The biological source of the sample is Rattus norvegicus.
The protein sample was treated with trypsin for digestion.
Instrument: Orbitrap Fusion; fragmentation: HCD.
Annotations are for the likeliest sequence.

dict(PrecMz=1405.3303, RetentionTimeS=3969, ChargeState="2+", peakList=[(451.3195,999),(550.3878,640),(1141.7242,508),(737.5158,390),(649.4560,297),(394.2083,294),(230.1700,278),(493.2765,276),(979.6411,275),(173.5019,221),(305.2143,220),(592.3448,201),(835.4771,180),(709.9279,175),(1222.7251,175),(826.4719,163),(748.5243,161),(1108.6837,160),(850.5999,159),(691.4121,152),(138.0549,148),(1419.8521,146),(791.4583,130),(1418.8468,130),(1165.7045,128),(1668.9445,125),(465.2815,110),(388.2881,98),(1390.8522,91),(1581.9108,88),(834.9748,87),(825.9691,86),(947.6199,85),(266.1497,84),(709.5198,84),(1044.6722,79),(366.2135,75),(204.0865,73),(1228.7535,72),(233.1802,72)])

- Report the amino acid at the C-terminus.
  Lysine, symbol K.

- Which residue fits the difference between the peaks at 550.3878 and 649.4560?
  The spacing comes out at 99.0682. That corresponds to valine (V), residue mass 99.0684.

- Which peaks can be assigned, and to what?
  266.1497 (internal-PPA); 305.2143 (intact tag); 394.2083 (internal-PPAQ); 451.3195 (y1); 493.2765 (internal-PPAQV); 550.3878 (y2); 592.3448 (internal-PPAQVV); 649.4560 (y3); 709.5198 (a1); 737.5158 (b1); 748.5243 (y4); 791.4583 (b9++); 825.9691 (b10-H2O++); 826.4719 (b10-H2O++ 13C); 834.9748 (b10++); 850.5999 (b2); 947.6199 (y6); 979.6411 (b3); 1044.6722 (y7); 1108.6837 (b4); 1141.7242 (y8); 1165.7045 (b5); 1222.7251 (b6); 1228.7535 (y9); 1390.8522 (a8); 1418.8468 (b8); 1419.8521 (b8 13C); 1581.9108 (b9); 1668.9445 (b10)

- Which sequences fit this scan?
  [TMTpro]-K[TMTpro]LEEGGPVYSPPAQVVVK[TMTpro], probability 99%

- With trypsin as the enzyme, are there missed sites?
  Yes, 1; the enzyme did not cut after K1.

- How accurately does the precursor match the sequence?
  A theoretical m/z of 1405.3358 puts the error at -3.9 ppm.

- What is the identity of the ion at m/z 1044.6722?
  The peak at m/z 1044.6722 belongs to y7, i.e. the last 7 residues (PAQVVVK), charge 1+.